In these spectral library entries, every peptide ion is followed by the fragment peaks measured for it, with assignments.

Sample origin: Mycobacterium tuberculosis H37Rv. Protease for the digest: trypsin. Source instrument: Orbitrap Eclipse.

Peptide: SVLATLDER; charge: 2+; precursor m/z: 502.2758
120.081|9
129.102|8
133.065|9
133.086|23
138.055|7
147.113|5
149.045|10
153.102|10
157.134|20 = internal LA-28
159.113|100 = a2
169.134|33
175.119|24 = y1
177.112|5
181.097|9
185.129|11 = internal LA
185.165|4
187.108|39 = b2
197.129|13
233.129|5
246.157|4
268.166|6
281.052|20
299.062|14
300.192|13 = b3
304.163|54 = y2
330.191|14
334.107|8
343.678|6 = y6-18^2+
344.978|5
345.224|5
400.219|7 = y7-18^2+
415.037|9
419.190|11 = y3
432.257|9
446.272|10
453.241|14
471.272|4
474.269|10
485.250|5
516.314|7
532.274|11 = y4
552.318|5
559.355|9
589.296|6
622.332|18
633.321|52 = y5
645.355|10
658.364|6
672.335|5
686.347|8 = y6-18
693.367|11
704.357|68 = y6
716.366|4
736.329|4
743.368|33
787.467|16
799.429|7 = y7-18
802.420|18
807.368|22
808.398|21
817.441|79 = y7
842.433|9
905.473|7
906.442|9
Chance of being right: 99%

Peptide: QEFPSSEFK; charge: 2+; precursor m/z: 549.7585
120.081|19 = imm(F)
127.087|4
129.102|4 = y1-18
130.086|2 = y1-17
136.076|2
147.113|3 = y1
155.082|3
157.133|17
175.119|6
176.107|3
185.129|16
185.165|3
195.077|2
212.103|8
213.088|2
221.129|38
230.114|4 = a2
231.171|11
240.098|6 = b2-18
241.082|3 = b2-17
249.124|49
258.109|4 = b2
279.182|2
294.182|8 = y2
297.193|8
302.150|2
302.208|4
304.166|3
320.161|100
332.161|6 = internal FPS
347.675|8 = y6^2+
349.209|4
363.227|2
377.240|4
387.168|3 = b3-18
401.168|3 = internal PSSE
405.251|7
406.187|4
415.235|2
431.230|2
433.246|9
493.751|2
510.256|2 = y4
519.272|5
521.267|5
521.779|4
532.768|3
540.755|8 = p-18^2+
541.258|9 = p-18^2+ isotope
577.320|3
597.289|5 = y5
634.353|8
647.329|8
648.313|3
694.342|21 = y6
733.420|8
758.362|3
761.379|4
775.389|17
787.325|4 = b7-18
841.410|7 = y7
888.464|2
889.456|3
945.492|8
Chance of being right: 99%